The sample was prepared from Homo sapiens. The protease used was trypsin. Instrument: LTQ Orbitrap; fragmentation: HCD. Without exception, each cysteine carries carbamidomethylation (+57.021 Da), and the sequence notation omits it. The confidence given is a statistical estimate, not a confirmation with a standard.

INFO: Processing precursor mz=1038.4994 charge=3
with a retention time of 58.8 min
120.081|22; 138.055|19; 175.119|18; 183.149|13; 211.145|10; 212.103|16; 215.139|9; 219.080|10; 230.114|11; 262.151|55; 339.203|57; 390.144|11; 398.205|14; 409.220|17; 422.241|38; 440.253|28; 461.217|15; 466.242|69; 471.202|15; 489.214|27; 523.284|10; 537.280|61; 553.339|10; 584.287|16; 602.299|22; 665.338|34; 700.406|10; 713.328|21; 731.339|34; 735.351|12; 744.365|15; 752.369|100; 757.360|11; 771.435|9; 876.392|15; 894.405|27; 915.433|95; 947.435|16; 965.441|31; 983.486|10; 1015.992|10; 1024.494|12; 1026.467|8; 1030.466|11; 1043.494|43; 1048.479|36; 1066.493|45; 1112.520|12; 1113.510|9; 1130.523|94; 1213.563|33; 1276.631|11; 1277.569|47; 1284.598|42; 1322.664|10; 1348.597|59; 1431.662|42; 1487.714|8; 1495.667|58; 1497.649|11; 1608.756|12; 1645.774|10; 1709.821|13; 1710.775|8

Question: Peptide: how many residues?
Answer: 28 amino acid residues.

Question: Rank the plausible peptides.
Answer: AGTCVLEYATPLQTLFAM(ox)SQYSQAGFSR (99%)

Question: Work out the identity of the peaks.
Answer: 120.081 [imm F], 175.119 [y1+], 183.149 [internal-PL-CO], 211.145 [internal-PL], 212.103 [b3-H2O+], 215.139 [internal-TL], 219.080 [internal-AM(ox)], 230.114 [b3+], 262.151 [y2+], 339.203 [internal-PLQ], 390.144 [b4+], 409.220 [y3+], 440.253 [internal-TPLQ], 461.217 [a5+], 466.242 [y4+], 471.202 [b5-H2O+], 489.214 [b5+], 537.280 [y5+], 553.339 [internal-PLQTL], 584.287 [b6-H2O+], 602.299 [b6+], 665.338 [y6+], 700.406 [internal-PLQTLF], 713.328 [b7-H2O+], 731.339 [b7+], 735.351 [y7-NH3+], 752.369 [y7+], 876.392 [b8-H2O+], 894.405 [b8+], 915.433 [y8+], 947.435 [b9-H2O+], 965.441 [b9+], 1015.992 [y18-NH3++], 1024.494 [y18++], 1026.467 [y9-NH3+], 1043.494 [y9+], 1048.479 [b10-H2O+], 1066.493 [b10+], 1112.520 [y10-H2O+], 1113.510 [y10-NH3+], 1130.523 [y10+], 1213.563 [y11-CH4SO+], 1276.631 [b12+], 1277.569 [y11+], 1284.598 [y12-CH4SO+], 1348.597 [y12+], 1431.662 [y13-CH4SO+], 1487.714 [b14-H2O+], 1495.667 [y13+], 1608.756 [y14+]

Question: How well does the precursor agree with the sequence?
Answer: That is an error of +4.2 ppm, since the calculated m/z is 1038.4951.

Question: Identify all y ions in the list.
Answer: y1, y2, y3, y4, y5, y6, y7, y8, y9, y10, y11, y12, y13, y14 and y18.